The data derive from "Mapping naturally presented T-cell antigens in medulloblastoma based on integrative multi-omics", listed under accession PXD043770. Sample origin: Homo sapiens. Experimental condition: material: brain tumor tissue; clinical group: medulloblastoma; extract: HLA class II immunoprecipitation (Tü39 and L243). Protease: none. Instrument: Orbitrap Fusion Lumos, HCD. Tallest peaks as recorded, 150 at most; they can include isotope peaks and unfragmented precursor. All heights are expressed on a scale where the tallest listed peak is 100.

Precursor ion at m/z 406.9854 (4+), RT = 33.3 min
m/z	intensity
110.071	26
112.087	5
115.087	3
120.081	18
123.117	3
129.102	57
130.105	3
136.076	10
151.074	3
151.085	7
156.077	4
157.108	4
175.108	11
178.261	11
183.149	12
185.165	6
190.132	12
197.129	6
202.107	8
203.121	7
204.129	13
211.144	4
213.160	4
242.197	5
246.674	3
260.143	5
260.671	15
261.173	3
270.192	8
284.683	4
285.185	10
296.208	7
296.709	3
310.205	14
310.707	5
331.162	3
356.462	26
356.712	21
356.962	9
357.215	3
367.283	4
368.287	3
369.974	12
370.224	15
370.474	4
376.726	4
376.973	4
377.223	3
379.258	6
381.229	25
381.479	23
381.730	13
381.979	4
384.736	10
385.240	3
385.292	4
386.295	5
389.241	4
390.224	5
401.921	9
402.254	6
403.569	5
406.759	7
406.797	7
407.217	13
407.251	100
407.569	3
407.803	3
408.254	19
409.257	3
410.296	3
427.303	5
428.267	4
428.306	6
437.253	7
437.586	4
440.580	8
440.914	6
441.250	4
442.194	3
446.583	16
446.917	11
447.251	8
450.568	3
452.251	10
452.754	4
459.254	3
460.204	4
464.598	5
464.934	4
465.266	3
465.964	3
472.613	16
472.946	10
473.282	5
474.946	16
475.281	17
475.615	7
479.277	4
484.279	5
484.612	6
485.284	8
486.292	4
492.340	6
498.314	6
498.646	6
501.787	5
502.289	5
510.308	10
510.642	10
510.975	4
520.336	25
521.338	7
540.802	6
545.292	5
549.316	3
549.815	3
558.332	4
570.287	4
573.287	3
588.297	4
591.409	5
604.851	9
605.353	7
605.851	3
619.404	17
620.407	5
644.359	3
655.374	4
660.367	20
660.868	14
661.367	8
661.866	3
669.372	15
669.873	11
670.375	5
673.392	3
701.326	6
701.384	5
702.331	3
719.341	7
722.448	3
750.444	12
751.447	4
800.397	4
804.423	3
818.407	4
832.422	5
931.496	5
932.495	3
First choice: RIHIVMKSDKEIVG
Posterior probability: 99%
Formula: C71H125N21O20S; Monoisotopic mass: 1623.9130 Da; Precursor mass error: -0.3 ppm; Protein match: U6 snRNA-associated Sm-like protein LSm5 (LSM5, Q9Y4Y9); Species: Homo sapiens; Residues whose order the peaks leave open: R1-I2, K7-D9, V13-G14
Peak labels: 110.07: H immonium | 112.09: R-NH3 immonium | 175.11: y(2) | 204.13: b(3)(2+) | 242.20: a(2) | 260.67: b(4)(2+) | 261.17: b(4)(2+) iso1 | 270.19: b(2) | 310.21: b(5)(2+) | 310.71: b(5)(2+) iso1 | 331.16: KSD internal | 379.26: a(3) | 389.24: b(3)-H2O | 390.22: b(3)-NH3 | 403.57: b(10)(3+) | 446.58: b(11)(3+) | 446.92: b(11)(3+) iso1 | 447.25: b(11)(3+) iso2 | 459.25: KSDK internal | 460.20: SDKE internal | 484.28: b(12)(3+) | 484.61: b(12)(3+) iso1 | 492.34: a(4) | 520.34: b(4) | 521.34: b(4) iso1 | 540.80: b(9)(2+) | 591.41: a(5) | 604.85: b(10)(2+) | 605.35: b(10)(2+) iso1 | 605.85: b(10)(2+) iso2 | 619.40: b(5) | 620.41: b(5) iso1 | 669.37: b(11)(2+) | 669.87: b(11)(2+) iso1 | 670.38: b(11)(2+) iso2 | 722.45: a(6) | 750.44: b(6) | 751.45: b(6) iso1